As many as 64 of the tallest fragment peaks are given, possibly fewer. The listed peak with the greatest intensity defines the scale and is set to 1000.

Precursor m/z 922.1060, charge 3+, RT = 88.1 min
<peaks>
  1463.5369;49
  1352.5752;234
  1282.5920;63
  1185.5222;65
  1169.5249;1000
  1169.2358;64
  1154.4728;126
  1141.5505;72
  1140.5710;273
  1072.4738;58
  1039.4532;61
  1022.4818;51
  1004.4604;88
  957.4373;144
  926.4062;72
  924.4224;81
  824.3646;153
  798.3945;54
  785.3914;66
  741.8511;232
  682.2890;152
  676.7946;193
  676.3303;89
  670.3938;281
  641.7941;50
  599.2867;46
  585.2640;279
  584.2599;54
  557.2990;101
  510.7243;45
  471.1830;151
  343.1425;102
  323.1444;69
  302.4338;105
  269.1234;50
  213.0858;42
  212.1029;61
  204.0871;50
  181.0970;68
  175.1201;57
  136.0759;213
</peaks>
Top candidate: GRTLEIPGNSDPNMIPDGDFNSYVR
Conf.: 90%
Mods: none
Molecular formula: C118H182N34O41S
Theoretical neutral mass: 2763.2922 Da
Precursor error: +1.4 ppm
Explained intensity: 67%
Cleavages seen: 10 of 24
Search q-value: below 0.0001
What each peak is:
175.1201  y1 +R
785.3914  y6
957.4373  y8 +GD
1072.4738  y9 +D
1169.5249  y10 +P
585.2640  y10^2
1282.5920  y11 +I
641.7941  y11^2
557.2990  b5
670.3938  b6 +I
1140.5710  b11
676.3303  b13^2 +PN
741.8511  b14^2 +M
798.3945  b15^2 +I
1039.4532  y19-NH3^2
924.4224  b18-NH3^2
212.1029  int(PN)
213.0858  int(DP)
269.1234  int(PGN)
343.1425  int(PNM)
471.1830  int(PGNSD)
136.0759  imm(Y)

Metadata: Source organism: Homo sapiens. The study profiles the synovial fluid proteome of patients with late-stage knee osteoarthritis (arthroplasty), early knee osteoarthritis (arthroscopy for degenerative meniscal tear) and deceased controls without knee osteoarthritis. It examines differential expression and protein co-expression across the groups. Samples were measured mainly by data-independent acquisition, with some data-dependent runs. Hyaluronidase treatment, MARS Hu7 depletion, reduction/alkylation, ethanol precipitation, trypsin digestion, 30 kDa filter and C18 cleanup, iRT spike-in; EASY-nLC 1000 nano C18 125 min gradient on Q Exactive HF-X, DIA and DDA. Conditions of this sample: material: synovial fluid; clinical group: knee osteoarthritis. Proteins were digested with trypsin. The mass spectrometer used was Q Exactive HF-X, with HCD as the fragmentation method.